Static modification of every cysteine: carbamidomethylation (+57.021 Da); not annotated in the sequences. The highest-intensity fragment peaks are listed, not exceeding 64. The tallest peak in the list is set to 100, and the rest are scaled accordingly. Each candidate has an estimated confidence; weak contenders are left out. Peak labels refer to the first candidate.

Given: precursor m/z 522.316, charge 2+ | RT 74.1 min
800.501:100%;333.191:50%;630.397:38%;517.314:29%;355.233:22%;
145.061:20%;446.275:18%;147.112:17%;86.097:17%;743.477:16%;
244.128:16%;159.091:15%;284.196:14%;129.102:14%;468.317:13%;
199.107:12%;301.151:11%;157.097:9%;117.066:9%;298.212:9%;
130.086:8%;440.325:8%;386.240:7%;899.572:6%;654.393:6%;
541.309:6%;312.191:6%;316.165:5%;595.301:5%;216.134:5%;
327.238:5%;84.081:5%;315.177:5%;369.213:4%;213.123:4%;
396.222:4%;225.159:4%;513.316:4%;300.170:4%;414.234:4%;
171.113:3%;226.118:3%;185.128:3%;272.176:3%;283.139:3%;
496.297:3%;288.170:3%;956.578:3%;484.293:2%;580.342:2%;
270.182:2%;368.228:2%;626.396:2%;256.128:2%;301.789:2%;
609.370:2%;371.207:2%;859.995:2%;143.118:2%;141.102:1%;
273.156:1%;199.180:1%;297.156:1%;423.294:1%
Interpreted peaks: {"y1 +K": 147.112, "y2 +W": 333.191, "y3 +L": 446.275, "y4 +A": 517.314, "y5 +L": 630.397, "y6 +L": 743.477, "y7 +G": 800.501, "y8 +V": 899.572, "b2 +SG": 145.061, "b3 +V": 244.128, "b4 +G": 301.151, "b5 +L": 414.234, "y1-H2O": 129.102, "y1-NH3": 130.086, "y2-NH3": 316.165, "b3-H2O": 226.118, "b4-H2O": 283.139, "b5-H2O": 396.222, "b7-H2O": 580.342, "a2": 117.066, "a3": 216.134, "a4": 273.156, "a5": 386.240, "parent-H2O^2": 513.316, "internal GL-CO": 143.118, "internal GV": 157.097, "internal GL": 171.113, "internal LA": 185.128, "internal VGL": 270.182, "internal LW-CO": 272.176, "internal GLL": 284.196, "internal LLA": 298.212, "internal LW": 300.170, "internal GLLA": 355.233, "internal ALW": 371.207, "internal LALW": 484.293, "imm. K-NH3": 84.081, "imm. L/I": 86.097, "imm. W": 159.091}
Top hit: SGVGLLALWK
Match confidence: 99%
Share of listed intensity explained: 83% | Bonds covered: 8 of 9 | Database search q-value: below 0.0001 | Termini: one end was not made by the enzyme | Order not shown by the fragments: S1-G2

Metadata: The sample material stems from Sordaria macrospora. Sample details: strain: R19027 (wild type); genotype: wild type; genome: PRJNA391581; material: mycelium; time: 7 days; medium: BMM liquid medium; method: trypsin digestion, pH 8. Digestion was done with trypsin.